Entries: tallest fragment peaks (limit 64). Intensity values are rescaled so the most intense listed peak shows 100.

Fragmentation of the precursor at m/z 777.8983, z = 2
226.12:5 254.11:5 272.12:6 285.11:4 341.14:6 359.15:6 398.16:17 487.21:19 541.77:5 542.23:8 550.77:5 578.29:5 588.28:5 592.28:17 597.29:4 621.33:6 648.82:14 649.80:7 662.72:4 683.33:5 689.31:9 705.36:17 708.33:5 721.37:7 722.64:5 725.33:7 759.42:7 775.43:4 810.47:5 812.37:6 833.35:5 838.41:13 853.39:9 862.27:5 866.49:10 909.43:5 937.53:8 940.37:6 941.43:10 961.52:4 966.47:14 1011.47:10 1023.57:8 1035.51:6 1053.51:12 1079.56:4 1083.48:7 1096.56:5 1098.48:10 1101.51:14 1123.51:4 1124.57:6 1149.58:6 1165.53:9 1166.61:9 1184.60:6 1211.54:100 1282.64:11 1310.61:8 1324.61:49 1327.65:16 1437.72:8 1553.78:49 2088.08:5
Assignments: y7 = 866.49 | y8 = 937.53 | y14²⁺ = 721.37 | b3 = 272.12 | b4 = 359.15 | b6 = 487.21 | b11 = 1083.48 | b12 = 1211.54 | b13 = 1324.61 | b14 = 1437.72 | b3-H2O = 254.11 | b4-H2O = 341.14 | b5-H2O = 398.16
Sequence: [+42.0106]-ASASGAMAKHEQILV (99%)
Molecular formula: C66H111N19O22S
Cleavages seen: 10 of 14
Protein match: Vesicle-associated membrane protein-associated protein A (Vapa, Q9WV55)
Residues: 2-16
Taxon: Mus musculus
Order taken from the database: S2-A3, G5-A6, K9-E11

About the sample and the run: Source organism: Mus musculus. Neuropeptides in the extracellular space of mouse primary somatosensory cortex were sampled in vivo with a membrane-free silicon nanodialysis probe and analysed by LC-MS (DDA-PASEF discovery, PRM-PASEF targeted). Somatosensory cortex tissue extracts were analysed by DDA to build a spectral library and to compare peptides with local mRNA expression. The peptides were measured without protease digestion. Spectra were acquired on timsTOF Pro.